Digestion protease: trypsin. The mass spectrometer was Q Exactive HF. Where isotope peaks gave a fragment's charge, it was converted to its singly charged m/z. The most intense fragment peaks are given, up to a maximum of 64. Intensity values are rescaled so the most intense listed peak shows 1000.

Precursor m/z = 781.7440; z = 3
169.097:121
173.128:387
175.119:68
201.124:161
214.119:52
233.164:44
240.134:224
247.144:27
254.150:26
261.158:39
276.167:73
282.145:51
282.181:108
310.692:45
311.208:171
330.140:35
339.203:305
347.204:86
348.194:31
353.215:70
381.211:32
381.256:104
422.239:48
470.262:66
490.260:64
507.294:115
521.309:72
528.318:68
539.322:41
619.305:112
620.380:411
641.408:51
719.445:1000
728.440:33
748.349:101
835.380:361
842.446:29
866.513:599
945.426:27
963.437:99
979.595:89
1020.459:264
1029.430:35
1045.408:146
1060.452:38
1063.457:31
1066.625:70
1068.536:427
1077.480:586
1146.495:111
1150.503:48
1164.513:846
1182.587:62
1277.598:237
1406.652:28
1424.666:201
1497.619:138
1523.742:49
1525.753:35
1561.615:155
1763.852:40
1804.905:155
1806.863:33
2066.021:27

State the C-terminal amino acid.
Arginine (R).

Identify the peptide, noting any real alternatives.
TVPAAVPAIVFLSGGQSEEE(+14.02)ATR (fairly high)

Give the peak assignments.
175.119 is y_1 +R, 276.167 is y_2 +T, 347.204 is y_3 +A, 490.260 is y_4 +E(+14.02), 619.305 is y_5 +E, 748.349 is y_6 +E, 835.380 is y_7 +S, 963.437 is y_8 +Q, 1020.459 is y_9 +G, 1077.480 is y_10 +G, 1164.513 is y_11 +S, 1277.598 is y_12 +L, 1424.666 is y_13 +F, 1523.742 is y_14 +V, 1804.905 is y_17 +PAI, 201.124 is b_2 +TV, 539.322 is b_6, 1066.625 is b_11, 945.426 is y_8-H2O, 1060.452 is y_10-NH3, 1146.495 is y_11-H2O, 1406.652 is y_13-H2O, 422.239 is b_5-H2O, 521.309 is b_6-H2O, 173.128 is a_2, 169.097 is internal PA, 233.164 is internal FL-CO, 240.134 is internal PAA, 247.144 is internal VF, 261.158 is internal FL, 282.181 is internal PAI, 330.140 is internal SGGQ, 339.203 is internal VPAA, 348.194 is internal FLS, 507.294 is internal PAAVPA, 528.318 is internal PAIVF

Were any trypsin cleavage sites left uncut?
No site was missed.

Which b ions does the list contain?
b2, b6 and b11.